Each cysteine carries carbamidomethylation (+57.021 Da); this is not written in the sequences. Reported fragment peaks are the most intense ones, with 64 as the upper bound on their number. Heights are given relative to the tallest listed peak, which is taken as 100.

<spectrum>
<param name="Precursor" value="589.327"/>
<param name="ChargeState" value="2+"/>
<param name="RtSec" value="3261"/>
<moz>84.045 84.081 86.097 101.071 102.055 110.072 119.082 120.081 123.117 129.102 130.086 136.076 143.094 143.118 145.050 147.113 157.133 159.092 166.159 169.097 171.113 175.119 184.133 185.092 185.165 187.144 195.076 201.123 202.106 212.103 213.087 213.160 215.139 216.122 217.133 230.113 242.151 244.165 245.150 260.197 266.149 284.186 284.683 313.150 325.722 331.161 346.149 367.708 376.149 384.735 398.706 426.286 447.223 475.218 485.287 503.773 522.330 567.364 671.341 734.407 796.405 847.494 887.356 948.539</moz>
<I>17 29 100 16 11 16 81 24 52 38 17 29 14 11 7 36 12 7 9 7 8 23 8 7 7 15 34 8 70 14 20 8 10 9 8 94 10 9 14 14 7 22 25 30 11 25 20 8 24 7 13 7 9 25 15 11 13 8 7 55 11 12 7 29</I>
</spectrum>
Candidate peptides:
1. TQTLPDYVIK - 99%
Formula: C54H88N12O17
Calculated mass: 1176.6390 Da
Intensity explained: 49%
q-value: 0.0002
Source protein: FAD linked oxidase domain-containing protein (Esi_0523_0007, D7G3R7)
Residues: 203-212
Protein's organism: Ectocarpus siliculosus
Matched peaks:
imm(Q-NH3)	84.045
imm(K-NH3)	84.081
imm(L/I)	86.097
imm(Q)	101.071
y1-H2O+	129.102
y1-NH3+	130.086
imm(Y)	136.076
y1+	147.113
b2-H2O+	212.103
b2-NH3+	213.087
b2+	230.113
y2+	260.197
b3-H2O+	313.150
b3+	331.161
y6++	367.708
internal-PDY	376.149
internal-PDYV	475.218
y4+	522.330
y6+	734.407
y7+	847.494
y8+	948.539

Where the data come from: The sample material stems from Ectocarpus siliculosus. Conditions of this sample: strain: Ec32; material: histones from isolated nuclei; extract: acid-extracted histones, SDS-PAGE gel band, protease digest. The protease used was trypsin. Acquisition: HCD on Q Exactive HF-X.